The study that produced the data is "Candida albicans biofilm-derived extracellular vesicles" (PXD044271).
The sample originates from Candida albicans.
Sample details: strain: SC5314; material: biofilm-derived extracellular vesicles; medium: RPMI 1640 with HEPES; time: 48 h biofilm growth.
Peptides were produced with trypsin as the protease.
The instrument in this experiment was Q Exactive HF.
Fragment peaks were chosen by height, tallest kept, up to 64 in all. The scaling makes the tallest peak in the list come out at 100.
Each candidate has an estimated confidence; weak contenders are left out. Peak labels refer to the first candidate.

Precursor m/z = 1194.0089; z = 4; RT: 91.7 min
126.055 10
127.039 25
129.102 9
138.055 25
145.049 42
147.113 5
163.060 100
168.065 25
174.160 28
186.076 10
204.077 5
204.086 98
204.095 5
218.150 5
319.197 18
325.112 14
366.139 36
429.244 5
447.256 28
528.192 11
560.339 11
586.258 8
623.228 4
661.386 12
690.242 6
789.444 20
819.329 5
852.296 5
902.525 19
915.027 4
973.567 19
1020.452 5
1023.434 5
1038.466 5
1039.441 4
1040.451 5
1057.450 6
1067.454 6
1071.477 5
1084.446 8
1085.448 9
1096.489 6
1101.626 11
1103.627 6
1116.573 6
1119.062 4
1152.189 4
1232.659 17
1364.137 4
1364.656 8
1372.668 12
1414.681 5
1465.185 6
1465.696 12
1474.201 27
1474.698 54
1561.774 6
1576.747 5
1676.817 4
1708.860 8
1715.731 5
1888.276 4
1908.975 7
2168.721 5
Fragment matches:
147.113  y1 +K
218.150  y2 +A
319.197  y3 +T
447.256  y4 +Q
560.339  y5 +L
661.386  y6 +T
789.444  y7 +Q
902.525  y8 +L
973.567  y9 +A
1101.626  y10 +Q
1232.659  y11 +M
1561.774  y14 +DDV
1708.860  y15 +F
1908.975  y17 +SL
586.258  b6
129.102  y1-18
429.244  y4-18
819.329  b8-17
138.055  ox HexNAc fragment
168.065  ox HexNAc-2H2O
186.076  ox HexNAc-H2O
204.086  ox HexNAc
366.139  ox HexHexNAc
528.192  ox Hex2HexNAc
1372.668  Y0^2+
1474.201  Y1^2+
1474.698  Y1^2+ 13C
Suggested sequence: NSQAN(+2026.69)ASYSLFDDVMQALQTLQTAK isolated at M+2 0.90
Modifications: an N-glycan of composition HexNAc2Hex10 on N5 | Elemental formula: C193H312N34O102S | Calculated monoisotopic mass: 4769.9993 Da | Bond coverage: 15 of 24 | Measured neutral mass: 4772.006 Da (M+2 peak) | Order not shown by the fragments: N1-A6, S7-Y8, S9-L10, D12-V14